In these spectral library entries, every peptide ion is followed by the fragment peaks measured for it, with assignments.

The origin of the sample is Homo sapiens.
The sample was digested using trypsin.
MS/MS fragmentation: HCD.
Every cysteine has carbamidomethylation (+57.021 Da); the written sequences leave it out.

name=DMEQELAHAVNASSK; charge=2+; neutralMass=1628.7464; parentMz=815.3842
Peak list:
[884.460, 1000] <y9>;[813.423, 836] <y8>;[211.956, 750];[506.259, 494] <y5>;[633.219, 450] <b5>;[676.364, 431] <y7>
[355.069, 404];[692.348, 380] <y13^2+>;[321.177, 361] <y3>;[997.544, 332] <y10>;[1124.504, 324] <b10>;[258.109, 308] <internal EQ>
[376.118, 306] <b3>;[806.874, 299] <prec-NH3^2+>;[234.145, 298] <y2>;[219.080, 291] <a2>;[757.868, 290] <y14^2+>;[247.075, 280] <b2>
[129.103, 278] <y1-H2O>;[147.113, 273] <y1>;[299.062, 267];[1126.585, 261] <y11>;[175.119, 256];[240.099, 241] <internal EQ-H2O>
[1025.438, 232] <b9>;[134.994, 218];[954.398, 214] <b8>;[136.076, 211];[806.376, 210] <prec-H2O^2+>;[605.326, 202] <y6>
[683.844, 200];[627.827, 180] <y12^2+>;[392.215, 122] <y4>;[120.081, 116];[817.341, 114] <b7>;[130.087, 112] <y1-NH3>
[619.314, 109] <y12-NH3^2+>;[1310.596, 97] <b12 iso1>;[504.177, 95] <b4>;[110.072, 93] <imm H>;[102.056, 91] <imm E>;[1309.591, 87] <b12>
[101.072, 85] <imm Q>;[210.026, 79];[178.054, 76];[212.103, 76];[167.056, 76];[788.776, 75]
[951.419, 75];[797.873, 74];[836.196, 72];[766.848, 72];[239.095, 72];[756.008, 70]
[215.139, 70];[171.077, 69];[1238.546, 69] <b11>;[961.524, 66];[754.788, 66];[415.038, 65]
[1494.186, 65];[681.849, 64];[1498.376, 64];[171.637, 62]
Reliability: 99%